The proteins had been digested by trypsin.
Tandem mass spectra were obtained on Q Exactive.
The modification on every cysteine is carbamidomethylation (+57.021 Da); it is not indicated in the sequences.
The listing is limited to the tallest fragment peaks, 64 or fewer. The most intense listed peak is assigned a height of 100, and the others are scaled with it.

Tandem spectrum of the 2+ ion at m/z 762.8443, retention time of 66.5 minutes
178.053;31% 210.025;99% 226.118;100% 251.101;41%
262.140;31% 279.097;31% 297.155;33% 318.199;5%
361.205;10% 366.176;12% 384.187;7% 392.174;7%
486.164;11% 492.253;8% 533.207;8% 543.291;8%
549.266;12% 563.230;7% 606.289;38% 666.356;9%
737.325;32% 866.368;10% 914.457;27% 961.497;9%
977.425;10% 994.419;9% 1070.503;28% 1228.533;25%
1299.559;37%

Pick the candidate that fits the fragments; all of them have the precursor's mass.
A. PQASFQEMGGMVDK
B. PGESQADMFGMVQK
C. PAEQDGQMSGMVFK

Choose A, PQASFQEMGGMVDK. The counts of b and y ions that match are 13 for A, 0 for B and 0 for C.

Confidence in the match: 99%
Ion assignments:
226.118	b2
606.289	y6
1299.559	y12
297.155	b3
737.325	y7
262.140	y2
1228.533	y11
549.266	y5
366.176	b4-H2O
361.205	y3
866.368	y8
994.419	y9
492.253	y4
384.187	b4